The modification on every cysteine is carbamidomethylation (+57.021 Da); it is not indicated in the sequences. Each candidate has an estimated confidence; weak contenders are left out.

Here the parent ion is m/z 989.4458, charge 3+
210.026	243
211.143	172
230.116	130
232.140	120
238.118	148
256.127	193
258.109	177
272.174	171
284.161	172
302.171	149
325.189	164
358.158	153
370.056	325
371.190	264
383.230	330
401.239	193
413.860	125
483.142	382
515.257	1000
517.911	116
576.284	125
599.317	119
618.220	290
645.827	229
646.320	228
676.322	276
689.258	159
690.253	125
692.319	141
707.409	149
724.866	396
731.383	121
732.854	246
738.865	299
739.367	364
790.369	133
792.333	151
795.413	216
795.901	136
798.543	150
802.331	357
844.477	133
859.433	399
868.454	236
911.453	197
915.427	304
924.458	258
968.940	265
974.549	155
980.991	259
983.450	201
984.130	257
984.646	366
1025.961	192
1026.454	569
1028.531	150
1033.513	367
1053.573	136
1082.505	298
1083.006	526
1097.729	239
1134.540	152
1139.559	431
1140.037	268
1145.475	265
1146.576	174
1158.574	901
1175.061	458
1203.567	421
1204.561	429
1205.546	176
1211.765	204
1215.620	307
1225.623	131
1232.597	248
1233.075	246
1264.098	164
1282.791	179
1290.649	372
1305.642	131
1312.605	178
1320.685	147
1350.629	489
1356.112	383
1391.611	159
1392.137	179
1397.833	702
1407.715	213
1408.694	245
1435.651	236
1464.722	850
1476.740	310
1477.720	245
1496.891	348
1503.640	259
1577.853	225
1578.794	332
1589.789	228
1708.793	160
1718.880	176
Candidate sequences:
1) PSASCDALLDDIEDIFSQ[Deamidated]EESKPQDR	35%
Matched peaks: 238.118 [b3-H2O], 256.127 [b3], 515.257 [y4], 618.220 [b6], 676.322 [y11^2], 689.258 [b7], 732.854 [y12^2], 790.369 [y13^2], 802.331 [b8], 859.433 [y7], 915.427 [b9], 968.940 [y16^2], 983.450 [parent-H2O^3], 1026.454 [y17^2], 1083.006 [y18^2], 1139.559 [y19^2], 1145.475 [b11], 1175.061 [y20^2], 1204.561 [y10], 1312.605 [y22^2], 1356.112 [y23^2], 1391.611 [y24^2], 1464.722 [y12], 1708.793 [y14]

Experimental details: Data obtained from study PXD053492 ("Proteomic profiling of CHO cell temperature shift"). The analysed material came from Cricetulus griseus. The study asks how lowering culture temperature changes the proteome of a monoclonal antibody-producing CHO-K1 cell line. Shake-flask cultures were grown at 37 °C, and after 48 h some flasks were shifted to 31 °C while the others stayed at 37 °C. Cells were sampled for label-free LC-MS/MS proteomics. Recorded for this sample: strain: CHO-K1 (monoclonal antibody producing); material: cells; medium: SFM-II; treatment: temperature shift to 31 °C. Cleavage enzyme: trypsin. Fragmentation was carried out by HCD, with Orbitrap Eclipse as the instrument.